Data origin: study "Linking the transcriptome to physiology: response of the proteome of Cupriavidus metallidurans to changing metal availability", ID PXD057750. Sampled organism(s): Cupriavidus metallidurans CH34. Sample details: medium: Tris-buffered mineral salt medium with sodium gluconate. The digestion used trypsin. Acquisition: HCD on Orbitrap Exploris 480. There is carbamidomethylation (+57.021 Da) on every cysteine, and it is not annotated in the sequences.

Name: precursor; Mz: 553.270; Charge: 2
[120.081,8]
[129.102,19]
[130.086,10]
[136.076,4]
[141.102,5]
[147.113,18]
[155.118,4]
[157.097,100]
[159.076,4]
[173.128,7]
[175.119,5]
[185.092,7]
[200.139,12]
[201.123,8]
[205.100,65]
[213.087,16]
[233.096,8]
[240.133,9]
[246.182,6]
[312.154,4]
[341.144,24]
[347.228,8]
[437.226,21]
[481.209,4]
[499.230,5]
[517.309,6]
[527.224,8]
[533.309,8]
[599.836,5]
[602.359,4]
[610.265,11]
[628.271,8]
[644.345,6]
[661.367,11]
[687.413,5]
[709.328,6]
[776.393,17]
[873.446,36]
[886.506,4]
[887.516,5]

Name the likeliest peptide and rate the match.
{"TMPDQWTVK": "secure"}

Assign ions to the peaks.
a2 205.10; y7 873.45; internal PDQ 341.14; y7++ 437.23; y1-H2O 129.10; y1 147.11; y6 776.39; internal PD 213.09; y5 661.37; y1-NH3 130.09; b2 233.10; y4 533.31; internal PDQW 527.22; y3 347.23; internal PDQWT 628.27; internal TV 201.12; internal PD-CO 185.09; internal TV-CO 173.13; y5-NH3 644.35; y2 246.18

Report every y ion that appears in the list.
y1, y2, y3, y4, y5, y6 and y7.

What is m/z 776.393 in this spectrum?
m/z 776.393 is identified as y6, representing the last 6 residues (DQWTVK), charge 1+.

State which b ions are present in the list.
b2.

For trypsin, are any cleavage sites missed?
It has none.